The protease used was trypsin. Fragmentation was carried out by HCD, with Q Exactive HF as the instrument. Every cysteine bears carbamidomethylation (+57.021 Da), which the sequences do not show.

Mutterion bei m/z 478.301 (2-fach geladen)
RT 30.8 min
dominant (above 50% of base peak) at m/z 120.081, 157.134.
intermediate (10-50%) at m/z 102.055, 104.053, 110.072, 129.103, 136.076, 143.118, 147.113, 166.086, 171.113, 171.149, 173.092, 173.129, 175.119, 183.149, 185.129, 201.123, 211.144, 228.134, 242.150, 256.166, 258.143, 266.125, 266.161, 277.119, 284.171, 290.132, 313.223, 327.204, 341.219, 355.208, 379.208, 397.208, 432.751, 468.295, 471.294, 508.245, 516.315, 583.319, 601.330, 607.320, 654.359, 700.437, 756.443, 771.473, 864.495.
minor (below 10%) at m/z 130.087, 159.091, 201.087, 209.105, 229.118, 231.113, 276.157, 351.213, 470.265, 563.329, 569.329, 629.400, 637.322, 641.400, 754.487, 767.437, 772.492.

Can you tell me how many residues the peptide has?
9 residues in total.

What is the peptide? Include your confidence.
AIAALEVIR
Estimated confidence: high, 99%

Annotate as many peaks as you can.
m/z 102.055: imm. E
m/z 157.134: a2
m/z 175.119: y1
m/z 185.129: b2
m/z 256.166: b3
m/z 327.204: b4
m/z 516.315: y4
m/z 569.329: b6
m/z 629.400: y5
m/z 700.437: y6
m/z 771.473: y7

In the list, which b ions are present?
b2, b3, b4 and b6.

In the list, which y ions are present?
y1, y4, y5, y6 and y7.

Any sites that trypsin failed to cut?
None were missed.

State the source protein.
Ornithine aminotransferase (CAR2, P07991), residues 313 to 321.